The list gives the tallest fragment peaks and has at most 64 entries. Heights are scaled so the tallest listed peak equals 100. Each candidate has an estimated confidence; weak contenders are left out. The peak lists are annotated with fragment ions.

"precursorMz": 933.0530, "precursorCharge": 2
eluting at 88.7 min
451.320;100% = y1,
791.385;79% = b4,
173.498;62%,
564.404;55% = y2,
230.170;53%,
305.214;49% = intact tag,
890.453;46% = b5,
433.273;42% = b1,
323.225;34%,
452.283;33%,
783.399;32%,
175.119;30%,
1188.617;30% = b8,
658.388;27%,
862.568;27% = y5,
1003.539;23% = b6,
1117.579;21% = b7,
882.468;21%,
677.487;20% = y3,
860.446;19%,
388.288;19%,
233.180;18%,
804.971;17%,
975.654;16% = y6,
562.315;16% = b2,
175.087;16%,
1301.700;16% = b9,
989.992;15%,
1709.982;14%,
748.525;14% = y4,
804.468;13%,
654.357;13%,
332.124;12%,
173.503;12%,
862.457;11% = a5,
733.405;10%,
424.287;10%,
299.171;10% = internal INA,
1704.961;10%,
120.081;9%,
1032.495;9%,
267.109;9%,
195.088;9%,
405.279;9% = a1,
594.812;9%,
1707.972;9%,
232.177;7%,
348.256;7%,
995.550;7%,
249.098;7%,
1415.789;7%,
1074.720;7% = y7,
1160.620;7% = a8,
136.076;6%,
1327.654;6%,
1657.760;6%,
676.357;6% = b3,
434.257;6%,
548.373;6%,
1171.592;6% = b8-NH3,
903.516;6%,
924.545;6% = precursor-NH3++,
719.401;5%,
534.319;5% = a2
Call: [TMTpro]-QENDVINAILK[TMTpro] [firm]
Chemical formula: C70[13C]14H143N17[15N]4O25; Precursor mass error: -0.0 ppm; Cleavages seen: 10 of 10; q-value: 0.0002; Stretches of unproven order: none

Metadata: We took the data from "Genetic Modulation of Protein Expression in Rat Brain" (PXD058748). Origin (species): Rattus norvegicus. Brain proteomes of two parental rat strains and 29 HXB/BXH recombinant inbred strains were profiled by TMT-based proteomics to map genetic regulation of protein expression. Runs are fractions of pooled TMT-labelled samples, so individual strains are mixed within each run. Recorded for this sample: material: whole brain. Digestion of the proteins employed trypsin. Note that the data were acquired on Orbitrap Fusion with HCD fragmentation.